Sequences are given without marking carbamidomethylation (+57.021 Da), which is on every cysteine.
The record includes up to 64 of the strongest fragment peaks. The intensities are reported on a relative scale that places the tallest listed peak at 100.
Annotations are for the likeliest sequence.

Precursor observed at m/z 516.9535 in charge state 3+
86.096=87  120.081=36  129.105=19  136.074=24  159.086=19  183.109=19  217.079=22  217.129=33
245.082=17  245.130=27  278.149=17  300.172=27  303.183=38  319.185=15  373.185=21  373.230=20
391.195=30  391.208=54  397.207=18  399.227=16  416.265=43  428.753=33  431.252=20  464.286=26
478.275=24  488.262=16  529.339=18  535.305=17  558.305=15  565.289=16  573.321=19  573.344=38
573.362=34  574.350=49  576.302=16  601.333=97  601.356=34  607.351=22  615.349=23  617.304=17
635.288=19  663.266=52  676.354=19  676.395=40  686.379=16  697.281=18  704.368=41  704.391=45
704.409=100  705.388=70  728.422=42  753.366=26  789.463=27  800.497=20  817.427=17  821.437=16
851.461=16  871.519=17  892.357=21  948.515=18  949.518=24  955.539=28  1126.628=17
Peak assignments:
397.207 y3 +SYK
607.351 y5 +PL
704.391 y6 +P
851.461 y7 +F
948.515 y8 +P
391.208 b3 +RFS
488.262 b4 +P
601.356 b5 +I
686.379 y6-H2O
86.096 imm. L/I
120.081 imm. F
136.074 imm. Y
Peptide candidates:
1. RFSPIPFPPLSYK, 0.99
PTMs: none
Chemical formula: C77H113N17O17
Calculated monoisotopic mass: 1547.8500 Da
Mass error: -7.3 ppm
Intensity explained: 21%
Protein match: Pre-mRNA-processing-splicing factor 8 (PRPF8, Q6P2Q9)
Precursor neutral mass: 1547.839 Da
Residues whose order the peaks leave open: R1-S3, P9-L10, S11-K13

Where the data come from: Taxonomy: Homo sapiens. Experimental condition: material: induced pluripotent stem cells; strain: 32R1-P32. Protease for the digest: trypsin. Note that the instrument was TripleTOF 5600.